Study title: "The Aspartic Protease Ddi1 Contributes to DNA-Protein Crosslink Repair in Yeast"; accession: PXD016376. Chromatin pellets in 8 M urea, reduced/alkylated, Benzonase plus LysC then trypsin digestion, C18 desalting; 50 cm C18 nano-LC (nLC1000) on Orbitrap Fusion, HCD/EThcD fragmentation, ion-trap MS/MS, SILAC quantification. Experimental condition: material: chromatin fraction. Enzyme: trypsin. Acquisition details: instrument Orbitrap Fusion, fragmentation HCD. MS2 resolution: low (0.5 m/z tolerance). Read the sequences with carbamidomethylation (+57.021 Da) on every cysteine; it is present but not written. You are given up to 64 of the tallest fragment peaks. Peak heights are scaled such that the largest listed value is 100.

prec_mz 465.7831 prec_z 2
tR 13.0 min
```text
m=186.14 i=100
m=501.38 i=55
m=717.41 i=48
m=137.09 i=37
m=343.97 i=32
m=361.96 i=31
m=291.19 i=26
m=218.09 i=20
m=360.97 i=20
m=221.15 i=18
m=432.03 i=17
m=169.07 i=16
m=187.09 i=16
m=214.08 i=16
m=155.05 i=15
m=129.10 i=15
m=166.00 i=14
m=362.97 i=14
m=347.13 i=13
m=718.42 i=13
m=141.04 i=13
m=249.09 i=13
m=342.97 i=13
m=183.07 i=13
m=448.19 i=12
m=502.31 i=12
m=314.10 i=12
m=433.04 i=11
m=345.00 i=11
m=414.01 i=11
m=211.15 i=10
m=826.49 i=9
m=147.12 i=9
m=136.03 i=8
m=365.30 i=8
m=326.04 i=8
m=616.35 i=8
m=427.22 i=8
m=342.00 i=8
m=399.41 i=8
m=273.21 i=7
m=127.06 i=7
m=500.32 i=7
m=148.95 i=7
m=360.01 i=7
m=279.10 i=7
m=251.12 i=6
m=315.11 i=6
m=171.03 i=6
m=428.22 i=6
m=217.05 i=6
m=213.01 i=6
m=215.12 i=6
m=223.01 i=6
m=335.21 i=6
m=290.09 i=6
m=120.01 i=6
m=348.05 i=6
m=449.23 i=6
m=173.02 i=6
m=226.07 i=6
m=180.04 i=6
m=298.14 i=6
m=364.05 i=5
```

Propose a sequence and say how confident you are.
- NVTDPIK[Label:13C(6)15N(2)]K[Label:13C(6)15N(2)] (very high)

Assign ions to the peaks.
137.09 -> y1-H2O | 155.05 -> y1 | 186.14 -> a2 | 214.08 -> b2 | 251.12 -> y4^2 | 273.21 -> y2-H2O | 291.19 -> y2 | 298.14 -> b3-NH3 | 315.11 -> b3 | 501.38 -> y4 | 502.31 -> y4 isotope | 616.35 -> y5 | 717.41 -> y6 | 718.42 -> y6 isotope